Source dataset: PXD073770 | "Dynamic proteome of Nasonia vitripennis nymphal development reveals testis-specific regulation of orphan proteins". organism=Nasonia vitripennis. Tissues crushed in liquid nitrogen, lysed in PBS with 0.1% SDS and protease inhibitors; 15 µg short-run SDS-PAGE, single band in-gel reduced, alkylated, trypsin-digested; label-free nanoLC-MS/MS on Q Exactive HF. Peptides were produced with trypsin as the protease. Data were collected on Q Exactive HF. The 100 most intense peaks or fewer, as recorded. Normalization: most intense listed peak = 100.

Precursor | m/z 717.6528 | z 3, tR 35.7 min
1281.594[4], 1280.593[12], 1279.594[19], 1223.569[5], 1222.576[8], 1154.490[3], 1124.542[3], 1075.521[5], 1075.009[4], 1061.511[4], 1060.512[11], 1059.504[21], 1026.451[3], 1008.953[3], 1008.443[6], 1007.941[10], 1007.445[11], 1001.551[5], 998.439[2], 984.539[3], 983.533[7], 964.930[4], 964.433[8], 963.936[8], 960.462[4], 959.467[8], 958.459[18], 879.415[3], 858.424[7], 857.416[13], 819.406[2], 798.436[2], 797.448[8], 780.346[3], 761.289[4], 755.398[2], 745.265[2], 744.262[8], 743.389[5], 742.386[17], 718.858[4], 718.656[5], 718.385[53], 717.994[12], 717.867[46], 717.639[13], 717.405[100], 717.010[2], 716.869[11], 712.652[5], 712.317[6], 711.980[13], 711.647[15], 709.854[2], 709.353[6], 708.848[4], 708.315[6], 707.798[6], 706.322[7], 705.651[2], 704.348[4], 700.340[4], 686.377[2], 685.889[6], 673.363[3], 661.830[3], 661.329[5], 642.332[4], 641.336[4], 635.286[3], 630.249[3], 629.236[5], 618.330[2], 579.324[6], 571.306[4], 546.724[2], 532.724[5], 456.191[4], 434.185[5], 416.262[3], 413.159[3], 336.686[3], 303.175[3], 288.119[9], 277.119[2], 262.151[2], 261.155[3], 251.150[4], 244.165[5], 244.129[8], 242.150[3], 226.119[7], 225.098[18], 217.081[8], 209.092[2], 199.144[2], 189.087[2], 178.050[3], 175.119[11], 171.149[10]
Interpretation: HSGMSEDKGYTTDYYLQR
ID confidence: 99%
Runners-up: n/a
Formula: C92H135N25O33S | Bond coverage: 15 of 17 | Organism: Nasonia vitripennis | Precursor neutral mass: 2149.937 Da | Residues the ladder does not order: G3-M4, S5-E6
Peak assignments: 1059.504: y8, 1279.594: y10, 225.098: b2, 958.459: y7, 742.386: y5, 711.647: prec-H2O^3, 857.416: y6, 711.980: prec-H2O^3 13C, 1280.593: y10 13C, 1060.512: y8 13C, 175.119: y1, 1007.445: y17^2, 1007.941: y17^2 13C, 744.262: b7, 1222.576: y9, 244.129: internal-DK, 217.081: internal-SE, 963.936: y16^2, 964.433: y16^2 13C, 959.467: y7 13C, 858.424: y6 13C, 579.324: y4, 712.317: prec-H2O^3 13C2, 1008.443: y17^2 13C2, 743.389: y5 13C, 712.652: prec-H2O^3 13C3, 629.236: b6, 456.191: b9-H2O^2, 960.462: y7 13C2, 1061.511: y8 13C2, 1281.594: y10 13C2, 964.930: y16^2 13C2, 704.348: y11^2, 303.175: y2, 416.262: y3, 242.150: internal-LQ, 413.159: b4, 1008.953: y17^2 13C3, 745.265: b7 13C, 546.724: b10^2, 998.439: y17-H2O^2, 189.087: internal-SE-CO